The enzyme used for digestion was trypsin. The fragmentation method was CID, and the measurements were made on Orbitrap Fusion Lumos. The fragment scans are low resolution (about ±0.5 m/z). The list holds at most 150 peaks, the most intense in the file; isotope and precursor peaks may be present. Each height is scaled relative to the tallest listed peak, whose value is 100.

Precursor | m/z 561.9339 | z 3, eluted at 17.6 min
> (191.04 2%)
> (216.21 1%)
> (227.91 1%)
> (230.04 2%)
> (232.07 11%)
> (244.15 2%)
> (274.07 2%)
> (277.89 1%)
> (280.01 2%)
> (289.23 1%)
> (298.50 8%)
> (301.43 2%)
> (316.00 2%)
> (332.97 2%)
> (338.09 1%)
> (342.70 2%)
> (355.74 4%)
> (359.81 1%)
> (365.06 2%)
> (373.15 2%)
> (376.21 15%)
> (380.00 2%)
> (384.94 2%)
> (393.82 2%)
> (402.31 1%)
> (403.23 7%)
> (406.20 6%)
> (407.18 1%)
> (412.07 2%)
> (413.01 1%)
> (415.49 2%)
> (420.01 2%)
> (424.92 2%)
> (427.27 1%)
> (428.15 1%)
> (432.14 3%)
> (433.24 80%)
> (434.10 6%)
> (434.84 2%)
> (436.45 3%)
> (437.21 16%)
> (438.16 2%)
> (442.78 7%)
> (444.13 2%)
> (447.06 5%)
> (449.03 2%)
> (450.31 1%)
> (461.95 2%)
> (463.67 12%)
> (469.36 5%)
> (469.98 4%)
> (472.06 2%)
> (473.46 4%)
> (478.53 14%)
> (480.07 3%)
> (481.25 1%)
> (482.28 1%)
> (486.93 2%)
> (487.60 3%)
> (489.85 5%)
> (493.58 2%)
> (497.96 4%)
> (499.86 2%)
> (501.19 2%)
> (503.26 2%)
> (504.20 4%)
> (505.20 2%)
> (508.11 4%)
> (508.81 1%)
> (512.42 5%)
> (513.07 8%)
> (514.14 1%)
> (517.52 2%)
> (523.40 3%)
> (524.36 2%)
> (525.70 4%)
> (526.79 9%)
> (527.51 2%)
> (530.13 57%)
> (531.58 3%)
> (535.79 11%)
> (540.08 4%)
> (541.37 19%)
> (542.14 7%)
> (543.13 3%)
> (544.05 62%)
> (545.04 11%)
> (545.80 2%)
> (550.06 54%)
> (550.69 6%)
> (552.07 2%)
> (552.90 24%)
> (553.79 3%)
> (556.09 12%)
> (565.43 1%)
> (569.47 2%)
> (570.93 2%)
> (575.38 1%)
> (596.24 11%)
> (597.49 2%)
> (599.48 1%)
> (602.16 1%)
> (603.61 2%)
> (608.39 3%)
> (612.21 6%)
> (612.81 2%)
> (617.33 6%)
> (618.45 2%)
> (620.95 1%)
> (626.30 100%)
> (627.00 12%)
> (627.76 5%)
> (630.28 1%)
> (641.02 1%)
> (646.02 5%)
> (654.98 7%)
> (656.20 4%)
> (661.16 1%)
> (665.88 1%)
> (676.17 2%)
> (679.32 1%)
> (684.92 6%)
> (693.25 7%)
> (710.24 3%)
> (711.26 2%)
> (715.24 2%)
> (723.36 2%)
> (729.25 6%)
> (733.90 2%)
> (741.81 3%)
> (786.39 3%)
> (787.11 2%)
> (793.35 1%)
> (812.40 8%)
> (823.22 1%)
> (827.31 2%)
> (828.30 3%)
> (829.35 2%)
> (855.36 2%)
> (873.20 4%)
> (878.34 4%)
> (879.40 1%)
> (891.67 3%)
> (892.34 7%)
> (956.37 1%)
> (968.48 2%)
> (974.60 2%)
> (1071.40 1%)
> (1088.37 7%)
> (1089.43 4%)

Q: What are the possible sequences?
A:
1. GSGGGGGGGGQGSTNYGK(tmt), 99%

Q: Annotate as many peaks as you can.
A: y1+ 376.21 | y2+ 433.24 | y2+ isotope 434.10 | b13++ 437.21 | y7++ or b14-H2O++ 478.53 | b15-H2O++ 535.79 | b9+ 544.05 | b9+ isotope 545.04 | precursor-H2O+++ 556.09 | y3+ 596.24 | b16++ 626.30 | y4+ 710.24 | b11+ 729.25 | b13+ 873.20 | b15+ 1088.37 | b15+ isotope 1089.43